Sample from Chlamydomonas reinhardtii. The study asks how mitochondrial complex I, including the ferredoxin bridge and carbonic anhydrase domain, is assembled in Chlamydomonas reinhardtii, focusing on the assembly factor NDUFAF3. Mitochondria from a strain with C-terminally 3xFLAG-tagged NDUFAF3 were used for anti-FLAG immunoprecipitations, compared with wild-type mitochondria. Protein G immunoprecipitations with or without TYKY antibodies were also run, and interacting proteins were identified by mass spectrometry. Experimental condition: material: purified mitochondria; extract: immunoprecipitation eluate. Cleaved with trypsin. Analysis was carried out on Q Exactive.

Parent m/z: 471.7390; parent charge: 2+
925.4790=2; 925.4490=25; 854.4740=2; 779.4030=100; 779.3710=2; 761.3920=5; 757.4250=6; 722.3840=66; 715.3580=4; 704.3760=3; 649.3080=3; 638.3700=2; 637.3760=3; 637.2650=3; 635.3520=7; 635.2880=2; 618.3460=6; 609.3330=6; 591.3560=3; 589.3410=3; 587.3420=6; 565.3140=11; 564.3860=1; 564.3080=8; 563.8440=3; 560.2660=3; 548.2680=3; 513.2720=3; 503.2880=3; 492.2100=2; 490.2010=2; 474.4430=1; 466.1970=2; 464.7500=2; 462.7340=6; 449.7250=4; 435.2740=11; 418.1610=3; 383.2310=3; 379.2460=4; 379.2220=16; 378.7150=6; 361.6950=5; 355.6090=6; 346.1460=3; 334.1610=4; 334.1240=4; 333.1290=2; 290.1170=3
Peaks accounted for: 435.2740: y3, 564.3080: y4, 635.3520: y5, 722.3840: y6, 361.6950: y6++, 779.4030: y7, 704.3760: y6-H2O, 761.3920: y7-H2O, 290.1170: b3-H2O, 637.2650: b6-H2O, 462.7340: precursor-H2O++
Interpretation: YGSAEFIR 99%
Mods: none; Formula: C43H63N11O13; Precursor mass error: +2.9 ppm; Explained intensity: 57%; Backbone bonds with an ion: 5 of 7; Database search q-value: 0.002; Organism: Chlamydomonas reinhardtii; Precursor neutral mass: 941.463 Da